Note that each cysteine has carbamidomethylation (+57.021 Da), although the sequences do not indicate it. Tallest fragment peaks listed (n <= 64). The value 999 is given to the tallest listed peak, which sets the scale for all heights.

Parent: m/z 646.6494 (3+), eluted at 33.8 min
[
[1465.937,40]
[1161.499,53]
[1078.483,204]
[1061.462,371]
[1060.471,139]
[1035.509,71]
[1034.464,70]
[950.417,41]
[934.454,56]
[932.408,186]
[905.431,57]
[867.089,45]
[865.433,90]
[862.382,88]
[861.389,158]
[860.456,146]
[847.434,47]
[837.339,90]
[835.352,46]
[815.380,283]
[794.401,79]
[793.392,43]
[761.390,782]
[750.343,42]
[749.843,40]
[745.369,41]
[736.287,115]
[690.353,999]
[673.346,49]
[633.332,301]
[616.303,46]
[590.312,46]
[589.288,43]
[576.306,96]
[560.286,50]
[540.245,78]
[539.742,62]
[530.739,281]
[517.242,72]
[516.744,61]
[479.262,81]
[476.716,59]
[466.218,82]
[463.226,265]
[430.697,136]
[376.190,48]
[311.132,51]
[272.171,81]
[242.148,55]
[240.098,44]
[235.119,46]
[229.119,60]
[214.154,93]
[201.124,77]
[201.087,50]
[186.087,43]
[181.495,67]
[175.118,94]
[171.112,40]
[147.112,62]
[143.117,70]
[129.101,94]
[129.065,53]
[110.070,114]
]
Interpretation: QITPHGEDAEVAGGISNSR
Posterior probability: 0.99
Modifications: none
Monoisotopic mass: 1936.9239 Da
Error: +1.3 ppm
Intensity explained: 73%
Bonds covered: 11 of 18
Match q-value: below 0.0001
Protein: Uncharacterized protein (TGME49_290910, S8GHW9)
Neutral mass: 1936.926 Da
Residues whose order the peaks leave open: T3-P4, H5-E10, N17-S18
Identified fragments: imm. H = 110.07; int AG = 129.07; int VA-CO = 143.12; int VA = 171.11; y1 = 175.12; int AGG = 186.09; int AE = 201.09; int IS = 201.12; a2 = 214.15; int EV = 229.12; int PH = 235.12; b2 = 242.15; y3 = 376.19; b8-H2O++ = 430.70; y4 = 463.23; b9-H2O++ = 466.22; b10-H2O++ = 530.74; b10++ = 539.74; b10++ iso1 = 540.25; b5-NH3 = 560.29; y5 = 576.31; b11++ = 589.29; y6-NH3 = 616.30; y6 = 633.33; y7 = 690.35; b7-H2O = 745.37; y15++ = 749.84; y15++ iso1 = 750.34; y8 = 761.39; y9 = 860.46; b8-NH3 = 861.39; y18++ = 905.43; b9-NH3 = 932.41; b10-H2O = 1060.47; b10-NH3 = 1061.46; b10 = 1078.48

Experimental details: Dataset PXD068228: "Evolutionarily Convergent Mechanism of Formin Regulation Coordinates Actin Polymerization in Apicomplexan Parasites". The sample derives from Toxoplasma gondii ME49. The sample: strain: ME49; extract: in-gel tryptic digest. Digest: trypsin. Mass spectrometer: Orbitrap Eclipse.